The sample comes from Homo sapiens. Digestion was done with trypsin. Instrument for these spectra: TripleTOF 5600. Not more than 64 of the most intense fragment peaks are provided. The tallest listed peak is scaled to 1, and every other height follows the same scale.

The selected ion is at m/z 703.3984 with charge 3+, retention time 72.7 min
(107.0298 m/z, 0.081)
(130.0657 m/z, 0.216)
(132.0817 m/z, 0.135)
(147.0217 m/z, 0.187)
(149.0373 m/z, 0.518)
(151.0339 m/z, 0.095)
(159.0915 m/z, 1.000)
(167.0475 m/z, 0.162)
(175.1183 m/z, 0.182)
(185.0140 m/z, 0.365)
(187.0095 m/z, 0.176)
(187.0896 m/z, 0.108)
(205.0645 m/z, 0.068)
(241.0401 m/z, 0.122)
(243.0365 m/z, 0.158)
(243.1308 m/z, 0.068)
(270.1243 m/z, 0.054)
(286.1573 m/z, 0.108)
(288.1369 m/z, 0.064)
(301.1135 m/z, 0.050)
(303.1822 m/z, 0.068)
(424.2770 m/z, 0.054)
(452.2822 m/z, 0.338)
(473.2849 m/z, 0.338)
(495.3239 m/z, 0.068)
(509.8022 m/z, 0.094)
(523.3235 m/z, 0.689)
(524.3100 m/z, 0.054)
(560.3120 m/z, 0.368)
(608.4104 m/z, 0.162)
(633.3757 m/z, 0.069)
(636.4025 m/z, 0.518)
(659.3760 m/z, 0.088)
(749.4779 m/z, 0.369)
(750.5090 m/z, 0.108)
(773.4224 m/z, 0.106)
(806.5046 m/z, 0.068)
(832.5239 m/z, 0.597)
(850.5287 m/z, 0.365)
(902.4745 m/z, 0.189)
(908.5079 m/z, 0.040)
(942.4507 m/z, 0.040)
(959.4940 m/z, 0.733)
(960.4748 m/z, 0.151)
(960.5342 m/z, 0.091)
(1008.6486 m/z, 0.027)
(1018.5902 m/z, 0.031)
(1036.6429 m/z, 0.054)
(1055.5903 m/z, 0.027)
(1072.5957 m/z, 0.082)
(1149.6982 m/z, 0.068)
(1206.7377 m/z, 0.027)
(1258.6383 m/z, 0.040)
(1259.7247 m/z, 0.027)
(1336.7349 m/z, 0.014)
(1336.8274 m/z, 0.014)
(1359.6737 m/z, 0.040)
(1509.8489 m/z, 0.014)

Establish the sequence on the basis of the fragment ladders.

With a charge of 3+, the precursor at m/z 703.3984 amounts to 2107.173 Da as a neutral molecule.

The y series is read from the C-terminus and starts from water plus a proton (19.018):
y1 175.1183: +156.1005 = R
y2 303.1822: +128.0639 = Q
y4 473.2849: +170.1027 = a gap consistent with A + V, or G + L/I
y5 560.3120: +87.0271 = S
y6 659.3760: +99.0640 = V
y7 773.4224: +114.0464 = N
y8 902.4745: +129.0521 = E
y9 959.4940: +57.0195 = G
y10 1072.5957: +113.1017 = L/I
MH+ minus the last y ion: 1035.58 = a gap (residues unknown)

Reading the b ions from the N-terminus, with a proton (1.007) as the start:
b1 452.2822: +451.2749 = F with the terminal +304.21
b2 523.3235: +71.0413 = A
b3 636.4025: +113.0790 = L/I
b4 749.4779: +113.0754 = L/I
b5 850.5287: +101.0508 = T
b7 1149.6982: +299.1695 = a gap consistent with L/I + W
b8 1206.7377: +57.0395 = G

From b 850.5287, y 1072.5957 and the neutral mass: 186.06 = W

Combined: [iTRAQ8plex]-FALLTWLGENVS[gap 170.1027]QR. These steps give only the mass of each gap. L stands for leucine or isoleucine, which have the same mass.

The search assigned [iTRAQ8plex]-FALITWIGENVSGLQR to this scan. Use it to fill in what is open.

170.1027 Da is GL, whose residues add up to 170.106.
The peptide's calculated mass is 2107.173 Da.

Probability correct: 0.99
Labelled peaks: 159.0915 [immonium W], 175.1183 [y1], 270.1243 [internal-TW-18], 288.1369 [internal-TW], 301.1135 [internal-GEN], 303.1822 [y2], 452.2822 [b1], 473.2849 [y4], 495.3239 [a2], 523.3235 [b2], 560.3120 [y5], 608.4104 [a3], 636.4025 [b3], 659.3760 [y6], 749.4779 [b4], 773.4224 [y7], 832.5239 [b5-18], 850.5287 [b5], 902.4745 [y8], 942.4507 [y9-17], 959.4940 [y9], 1018.5902 [b6-18], 1072.5957 [y10], 1149.6982 [b7], 1206.7377 [b8], 1258.6383 [y11]